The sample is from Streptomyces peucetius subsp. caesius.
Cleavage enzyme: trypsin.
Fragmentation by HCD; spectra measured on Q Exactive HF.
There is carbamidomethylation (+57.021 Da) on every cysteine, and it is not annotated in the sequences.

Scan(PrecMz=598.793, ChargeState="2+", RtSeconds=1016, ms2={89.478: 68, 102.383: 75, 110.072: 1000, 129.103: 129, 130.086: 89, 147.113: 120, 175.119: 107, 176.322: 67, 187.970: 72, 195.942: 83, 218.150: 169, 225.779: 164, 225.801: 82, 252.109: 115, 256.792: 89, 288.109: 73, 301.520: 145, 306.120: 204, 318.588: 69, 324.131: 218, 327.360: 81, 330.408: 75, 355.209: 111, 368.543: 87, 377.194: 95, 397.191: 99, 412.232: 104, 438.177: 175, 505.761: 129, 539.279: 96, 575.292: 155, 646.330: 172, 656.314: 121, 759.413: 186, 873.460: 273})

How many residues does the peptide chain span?
11 residues long.

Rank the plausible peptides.
GEHNLAYGHAK (very strong)

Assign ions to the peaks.
Imm-H (110.072) | y1-H2O (129.103) | y1-NH3 (130.086) | y1 (147.113) | y2 (218.150) | int(HN) (252.109) | b3-H2O (306.120) | b3 (324.131) | y3 (355.209) | y4 (412.232) | b4 (438.177) | y9++ (505.761) | y5 (575.292) | y6 (646.330) | y7 (759.413) | y8 (873.460)

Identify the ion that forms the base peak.
The signal at m/z 110.072 is annotated Imm-H: the immonium ion of histidine.

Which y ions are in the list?
y1, y2, y3, y4, y5, y6, y7, y8 and y9.

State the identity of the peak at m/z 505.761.
m/z: 505.761 | Ion: y9++ | Description: the last 9 residues (HNLAYGHAK), charge 2+